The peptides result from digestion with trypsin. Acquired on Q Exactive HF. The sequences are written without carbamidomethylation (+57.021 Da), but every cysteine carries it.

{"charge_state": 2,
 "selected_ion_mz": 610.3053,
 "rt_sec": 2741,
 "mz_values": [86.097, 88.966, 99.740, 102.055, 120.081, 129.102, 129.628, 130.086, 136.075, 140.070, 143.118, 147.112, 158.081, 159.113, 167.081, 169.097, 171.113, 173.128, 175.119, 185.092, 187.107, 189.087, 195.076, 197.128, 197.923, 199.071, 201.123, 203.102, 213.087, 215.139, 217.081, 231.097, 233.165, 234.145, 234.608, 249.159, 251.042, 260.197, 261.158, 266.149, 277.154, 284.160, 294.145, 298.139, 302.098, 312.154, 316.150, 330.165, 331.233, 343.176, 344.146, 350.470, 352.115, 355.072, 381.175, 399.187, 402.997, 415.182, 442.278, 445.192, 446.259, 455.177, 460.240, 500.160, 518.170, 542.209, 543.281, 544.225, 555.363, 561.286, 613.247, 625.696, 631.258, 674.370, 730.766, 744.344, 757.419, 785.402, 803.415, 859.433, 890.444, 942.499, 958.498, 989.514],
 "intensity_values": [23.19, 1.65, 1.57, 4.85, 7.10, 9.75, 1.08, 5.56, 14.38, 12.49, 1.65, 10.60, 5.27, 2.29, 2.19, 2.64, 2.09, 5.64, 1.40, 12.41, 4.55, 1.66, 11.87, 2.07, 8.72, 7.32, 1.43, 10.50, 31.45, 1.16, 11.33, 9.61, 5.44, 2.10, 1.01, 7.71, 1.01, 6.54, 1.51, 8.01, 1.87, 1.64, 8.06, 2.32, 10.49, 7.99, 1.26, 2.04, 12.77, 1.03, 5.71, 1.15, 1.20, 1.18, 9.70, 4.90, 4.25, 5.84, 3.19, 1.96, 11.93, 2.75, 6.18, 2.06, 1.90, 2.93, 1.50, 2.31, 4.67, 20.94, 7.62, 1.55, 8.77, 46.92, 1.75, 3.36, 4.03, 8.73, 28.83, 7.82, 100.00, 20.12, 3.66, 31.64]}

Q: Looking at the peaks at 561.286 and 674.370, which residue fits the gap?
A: The step is 113.084; leucine or isoleucine (L/I) has residue mass 113.084 and matches it.

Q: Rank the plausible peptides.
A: ETVSEIDDALK [99%]

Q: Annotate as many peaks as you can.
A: 890.444 -> y8, 674.370 -> y6, 989.514 -> y9, 213.087 -> b2-H2O, 803.415 -> y7, 86.097 -> Imm-L/I, 561.286 -> y5, 331.233 -> y3, 446.259 -> y4, 217.081 -> SE internal, 147.112 -> y1, 203.102 -> a2, 302.098 -> DDA internal, 129.102 -> y1-H2O, 231.097 -> b2, 785.402 -> y7-H2O, 312.154 -> b3-H2O, 199.071 -> SE-H2O internal, 260.197 -> y2, 415.182 -> IDDA internal, 344.146 -> IDD internal, 173.128 -> TV-CO internal, 130.086 -> y1-NH3, 399.187 -> b4-H2O, 102.055 -> a1, 187.107 -> VS internal, 169.097 -> VS-H2O internal, 298.139 -> VSE-H2O internal, 159.113 -> VS-CO internal, 330.165 -> b3, 445.192 -> SEID internal, 189.087 -> SE-CO internal, 543.281 -> y5-H2O, 201.123 -> TV internal, 316.150 -> VSE internal

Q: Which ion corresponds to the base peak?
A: Peak at m/z 890.444, assigned y8: the last 8 residues (SEIDDALK), charge 1+.

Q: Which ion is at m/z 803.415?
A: The signal at m/z 803.415 corresponds to y7, namely the last 7 residues (EIDDALK), charge 1+.

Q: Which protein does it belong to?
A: Fer-1-related (A0A5K4EP01), residues 751 to 761; number of other genes with the same peptide: 4.